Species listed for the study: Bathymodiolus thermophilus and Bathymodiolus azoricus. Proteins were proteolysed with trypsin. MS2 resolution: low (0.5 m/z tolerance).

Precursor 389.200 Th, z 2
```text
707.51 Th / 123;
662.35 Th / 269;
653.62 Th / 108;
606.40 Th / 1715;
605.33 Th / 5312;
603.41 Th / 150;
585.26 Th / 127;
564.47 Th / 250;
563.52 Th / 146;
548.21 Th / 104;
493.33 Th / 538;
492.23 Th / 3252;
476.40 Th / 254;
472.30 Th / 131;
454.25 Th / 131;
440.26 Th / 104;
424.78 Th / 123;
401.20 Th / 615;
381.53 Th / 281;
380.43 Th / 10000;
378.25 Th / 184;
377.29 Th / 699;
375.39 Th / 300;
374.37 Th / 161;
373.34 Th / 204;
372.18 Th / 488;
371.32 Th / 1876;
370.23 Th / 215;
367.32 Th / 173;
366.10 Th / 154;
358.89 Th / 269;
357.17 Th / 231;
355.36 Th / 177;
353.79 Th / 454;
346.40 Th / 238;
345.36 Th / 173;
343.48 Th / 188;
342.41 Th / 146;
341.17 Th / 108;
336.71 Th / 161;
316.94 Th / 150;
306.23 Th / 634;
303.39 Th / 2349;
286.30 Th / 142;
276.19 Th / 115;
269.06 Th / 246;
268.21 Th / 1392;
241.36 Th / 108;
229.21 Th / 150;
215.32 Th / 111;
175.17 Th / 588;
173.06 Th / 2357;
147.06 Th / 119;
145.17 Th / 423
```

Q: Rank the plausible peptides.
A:
- ATIDAMR [confident]

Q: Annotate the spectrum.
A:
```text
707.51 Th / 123 [?];
662.35 Th / 269 [?];
653.62 Th / 108 [?];
606.40 Th / 1715 [y5 M+1];
605.33 Th / 5312 [y5];
603.41 Th / 150 [?];
585.26 Th / 127 [?];
564.47 Th / 250 [?];
563.52 Th / 146 [?];
548.21 Th / 104 [?];
493.33 Th / 538 [y4 M+1];
492.23 Th / 3252 [y4];
476.40 Th / 254 [?];
472.30 Th / 131 [?];
454.25 Th / 131 [?];
440.26 Th / 104 [?];
424.78 Th / 123 [?];
401.20 Th / 615 [b4];
381.53 Th / 281 [?];
380.43 Th / 10000 [precursor-H2O++];
378.25 Th / 184 [y3 M+1];
377.29 Th / 699 [y3];
375.39 Th / 300 [?];
374.37 Th / 161 [?];
373.34 Th / 204 [?];
372.18 Th / 488 [?];
371.32 Th / 1876 [?];
370.23 Th / 215 [?];
367.32 Th / 173 [?];
366.10 Th / 154 [?];
358.89 Th / 269 [?];
357.17 Th / 231 [?];
355.36 Th / 177 [?];
353.79 Th / 454 [y6++];
346.40 Th / 238 [?];
345.36 Th / 173 [?];
343.48 Th / 188 [?];
342.41 Th / 146 [?];
341.17 Th / 108 [?];
336.71 Th / 161 [?];
316.94 Th / 150 [?];
306.23 Th / 634 [y2];
303.39 Th / 2349 [y5++];
286.30 Th / 142 [?];
276.19 Th / 115 [?];
269.06 Th / 246 [?];
268.21 Th / 1392 [b3-H2O];
241.36 Th / 108 [?];
229.21 Th / 150 [?];
215.32 Th / 111 [?];
175.17 Th / 588 [y1];
173.06 Th / 2357 [b2];
147.06 Th / 119 [?];
145.17 Th / 423 [a2]
```

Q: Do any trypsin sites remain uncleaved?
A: There are none.